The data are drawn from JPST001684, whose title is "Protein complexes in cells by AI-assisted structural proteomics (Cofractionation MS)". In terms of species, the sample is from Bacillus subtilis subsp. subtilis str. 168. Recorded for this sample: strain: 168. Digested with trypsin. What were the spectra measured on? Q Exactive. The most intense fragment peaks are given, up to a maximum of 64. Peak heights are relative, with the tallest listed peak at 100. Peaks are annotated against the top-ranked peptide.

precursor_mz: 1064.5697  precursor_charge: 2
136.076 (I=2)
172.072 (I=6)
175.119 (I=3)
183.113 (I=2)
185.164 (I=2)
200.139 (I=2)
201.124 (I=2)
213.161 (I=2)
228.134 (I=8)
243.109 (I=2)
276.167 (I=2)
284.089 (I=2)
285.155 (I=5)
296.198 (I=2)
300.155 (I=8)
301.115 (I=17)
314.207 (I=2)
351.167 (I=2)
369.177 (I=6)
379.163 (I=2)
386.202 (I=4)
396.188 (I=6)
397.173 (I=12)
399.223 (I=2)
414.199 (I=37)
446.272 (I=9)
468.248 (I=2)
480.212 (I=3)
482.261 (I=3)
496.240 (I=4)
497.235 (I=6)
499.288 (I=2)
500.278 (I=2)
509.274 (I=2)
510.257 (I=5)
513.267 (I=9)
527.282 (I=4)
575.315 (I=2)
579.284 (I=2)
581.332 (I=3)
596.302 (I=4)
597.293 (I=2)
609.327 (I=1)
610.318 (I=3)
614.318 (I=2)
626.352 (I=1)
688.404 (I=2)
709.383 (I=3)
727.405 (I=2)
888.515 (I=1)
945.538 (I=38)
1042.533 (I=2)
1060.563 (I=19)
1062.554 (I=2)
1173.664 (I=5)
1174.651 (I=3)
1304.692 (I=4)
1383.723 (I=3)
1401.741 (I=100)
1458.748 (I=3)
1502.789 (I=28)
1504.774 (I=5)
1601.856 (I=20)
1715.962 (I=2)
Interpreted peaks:
- int. NG, 172.072
- y1, 175.119
- int. VT-18, 183.113
- int. IV-28, 185.164
- a2, 200.139
- int. VT, 201.124
- int. IV, 213.161
- b2, 228.134
- y2, 276.167
- b3, 285.155
- int. IVT-18, 296.198
- int. GEI, 300.155
- int. NGE, 301.115
- int. IVT, 314.207
- a4, 386.202
- b4-18, 396.188
- b4-17, 397.173
- int. GEIV, 399.223
- b4, 414.199
- y4, 446.272
- a5, 499.288
- b5-18, 509.274
- b5-17, 510.257
- b5, 527.282
- y5, 575.315
- b6-17, 609.327
- b6, 626.352
- y6, 688.404
- b7-18, 709.383
- b7, 727.405
- y8, 888.515
- y9, 945.538
- y10, 1060.563
- y12, 1304.692
- y13-18, 1383.723
- y13, 1401.741
- y14, 1502.789
- y15, 1601.856
Assignment: INGEIVTPMLN[+0.9840]GSILEGITR
Certainty: high, 99%
Explained intensity: 82%; Backbone bonds with an ion: 15 of 19; Protein match: Branched-chain-amino-acid aminotransferase 2 (ilvK, P39576); Residues: 243-262; Taxon: Bacillus subtilis; Neutral mass: 2127.125 Da; Order not shown by the fragments: I1-N2, M9-L10, S13-I14, G17-I18